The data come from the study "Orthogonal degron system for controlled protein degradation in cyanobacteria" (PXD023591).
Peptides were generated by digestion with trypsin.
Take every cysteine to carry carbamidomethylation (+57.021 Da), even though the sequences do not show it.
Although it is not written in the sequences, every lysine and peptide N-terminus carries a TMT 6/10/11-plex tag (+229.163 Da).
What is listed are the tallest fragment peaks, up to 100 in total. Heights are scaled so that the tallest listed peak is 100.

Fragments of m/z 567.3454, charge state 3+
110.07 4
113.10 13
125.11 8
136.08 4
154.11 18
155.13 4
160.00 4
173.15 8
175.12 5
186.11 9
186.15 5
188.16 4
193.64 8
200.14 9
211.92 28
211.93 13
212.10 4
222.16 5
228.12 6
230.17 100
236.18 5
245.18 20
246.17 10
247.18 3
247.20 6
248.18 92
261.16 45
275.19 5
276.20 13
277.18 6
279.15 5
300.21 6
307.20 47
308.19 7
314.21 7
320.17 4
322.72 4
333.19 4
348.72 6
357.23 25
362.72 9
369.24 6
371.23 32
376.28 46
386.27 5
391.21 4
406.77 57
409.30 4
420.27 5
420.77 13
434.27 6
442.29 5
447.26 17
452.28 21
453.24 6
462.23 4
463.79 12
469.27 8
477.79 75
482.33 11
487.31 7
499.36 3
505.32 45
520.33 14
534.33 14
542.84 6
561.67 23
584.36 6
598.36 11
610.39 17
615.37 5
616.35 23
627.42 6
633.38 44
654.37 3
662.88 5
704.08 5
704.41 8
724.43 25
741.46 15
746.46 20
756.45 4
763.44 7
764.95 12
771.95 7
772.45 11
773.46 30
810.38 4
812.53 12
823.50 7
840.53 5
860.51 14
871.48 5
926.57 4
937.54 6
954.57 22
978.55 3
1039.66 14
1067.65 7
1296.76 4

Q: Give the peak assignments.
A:
- y1+, 376.28
- y2+, 505.32
- y3+, 633.38
- y4+, 746.46
- y5+, 860.51
- b1+, 386.27
- b1++, 193.64
- b2+, 499.36
- b3+, 627.42
- b3++, 314.21
- b4+, 741.46
- b4++, 371.23
- b5+, 840.53
- b5++, 420.77
- b6+, 954.57
- b6++, 477.79
- b7+, 1067.65
- b7++, 534.33
- b8++, 598.36
- b9++, 662.88
- y2-H2O+, 487.31
- y3-H2O+, 615.37
- y3-NH3+, 616.35
- y3-H2O++, 308.19
- b2-NH3+, 482.33
- b3-NH3+, 610.39
- b4-NH3+, 724.43
- b4-NH3++, 362.72
- b5-NH3+, 823.50
- b6-NH3+, 937.54
- b6-NH3++, 469.27
- b9-NH3++, 654.37
- a5+, 812.53
- a6+, 926.57
- a7+, 1039.66
- precursor-NH3+++, 561.67
- cleaved tag, 230.17

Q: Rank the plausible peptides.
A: RLQNVNLQEK [99%]

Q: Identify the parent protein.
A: Large ribosomal subunit protein bL28 (rpmB, Q31S95), residues 27 to 36.

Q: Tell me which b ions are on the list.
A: b1, b2, b3, b4, b5, b6, b7, b8 and b9.